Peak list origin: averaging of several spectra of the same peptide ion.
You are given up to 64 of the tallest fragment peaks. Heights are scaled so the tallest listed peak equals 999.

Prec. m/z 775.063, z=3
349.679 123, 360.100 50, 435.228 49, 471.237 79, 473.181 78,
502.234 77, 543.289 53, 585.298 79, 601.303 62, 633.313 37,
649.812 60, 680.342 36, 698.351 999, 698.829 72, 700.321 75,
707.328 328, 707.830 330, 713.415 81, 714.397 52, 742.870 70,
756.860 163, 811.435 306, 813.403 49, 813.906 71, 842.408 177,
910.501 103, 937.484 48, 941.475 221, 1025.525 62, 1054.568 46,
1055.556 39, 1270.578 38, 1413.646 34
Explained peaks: 502.23 y5 | 601.30 y6 +V | 698.35 y7 +P | 349.68 y7 2+ | 811.44 y8 +L | 910.50 y9 +V | 1025.53 y10 +D | 435.23 b4 | 842.41 b7 +PYF | 941.48 b8 +V | 471.24 b8 2+ | 585.30 b10 2+ +ID | 649.81 b11 2+ +E | 1413.65 b12 +D | 707.33 b12 2+ | 756.86 b13 2+ +V | 813.40 b14 2+ +L | 360.10 internal-DED | 473.18 internal-IDED | 543.29 internal-PVGAAF | 707.83 b12 2+ 13C | 813.91 b14 2+ 13C
Top hit: PLHSPYFVIDEDVLPVGAAFH - 99%
Mods: none; Formula: C111H159N25O30; Explained intensity: 86%; Backbone bonds with an ion: 10 of 20; Order not fixed by the main ion series: P1-S4, P5-F7, I9-D10, G17-H21

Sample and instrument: The sample was sourced from Zea mays. The peptide ions were fragmented by CID.